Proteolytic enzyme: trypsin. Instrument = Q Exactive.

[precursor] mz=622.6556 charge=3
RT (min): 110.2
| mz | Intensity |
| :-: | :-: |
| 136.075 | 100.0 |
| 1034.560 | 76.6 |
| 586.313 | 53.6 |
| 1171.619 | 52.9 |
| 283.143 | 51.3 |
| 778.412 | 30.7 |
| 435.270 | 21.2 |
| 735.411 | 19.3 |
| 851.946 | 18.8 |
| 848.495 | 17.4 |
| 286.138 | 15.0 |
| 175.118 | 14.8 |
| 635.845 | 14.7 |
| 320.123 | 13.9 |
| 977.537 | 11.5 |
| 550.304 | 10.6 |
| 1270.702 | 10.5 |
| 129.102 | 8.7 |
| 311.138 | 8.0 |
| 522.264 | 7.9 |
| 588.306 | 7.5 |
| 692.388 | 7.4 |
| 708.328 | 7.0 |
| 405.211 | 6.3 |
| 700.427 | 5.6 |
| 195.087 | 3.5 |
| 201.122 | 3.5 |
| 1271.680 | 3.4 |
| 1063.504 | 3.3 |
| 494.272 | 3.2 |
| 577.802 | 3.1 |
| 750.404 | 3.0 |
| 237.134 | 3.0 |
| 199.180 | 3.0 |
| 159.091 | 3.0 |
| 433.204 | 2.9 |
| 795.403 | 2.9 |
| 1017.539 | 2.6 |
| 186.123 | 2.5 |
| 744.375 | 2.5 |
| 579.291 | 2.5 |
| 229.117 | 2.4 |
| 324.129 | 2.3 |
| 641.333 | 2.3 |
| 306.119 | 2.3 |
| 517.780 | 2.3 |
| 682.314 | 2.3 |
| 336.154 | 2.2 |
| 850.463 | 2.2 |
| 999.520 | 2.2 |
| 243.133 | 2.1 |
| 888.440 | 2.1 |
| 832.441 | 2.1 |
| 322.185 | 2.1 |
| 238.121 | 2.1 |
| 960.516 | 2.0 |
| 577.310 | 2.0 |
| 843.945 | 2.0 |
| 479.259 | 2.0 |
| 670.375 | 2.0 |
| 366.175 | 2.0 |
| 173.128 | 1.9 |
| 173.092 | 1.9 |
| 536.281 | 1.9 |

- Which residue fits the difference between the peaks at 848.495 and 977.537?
  The spacing comes out at 129.042. That corresponds to glutamate (E), residue mass 129.043.

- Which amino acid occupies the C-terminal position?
  R, that is, arginine.

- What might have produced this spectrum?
  YFGDIVHGELGKDLFR (0.99)

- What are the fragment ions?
  136.075  immonium Y
175.118  y1
186.123  GK internal
195.087  HG internal
201.122  DI-CO internal
229.117  DI internal
237.134  VH internal
243.133  EL internal
283.143  a2
286.138  GDI internal
306.119  HGE-H2O internal
311.138  b2
320.123  FGD internal
322.185  y2
324.129  HGE internal
433.204  FGDI internal
435.270  y3
517.780  y9++
577.310  y10-H2O++
577.802  y10-NH3++
586.313  y10++
635.845  y11++
692.388  y12++
735.411  y6
778.412  y14++
848.495  y7
851.946  y15++
960.516  y8-NH3
977.537  y8
1017.539  y9-NH3
1034.560  y9
1171.619  y10

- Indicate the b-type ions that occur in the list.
  b2.

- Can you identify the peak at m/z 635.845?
  m/z: 635.845 | Ion: y11++ | Description: the last 11 residues (VHGELGKDLFR), charge 2+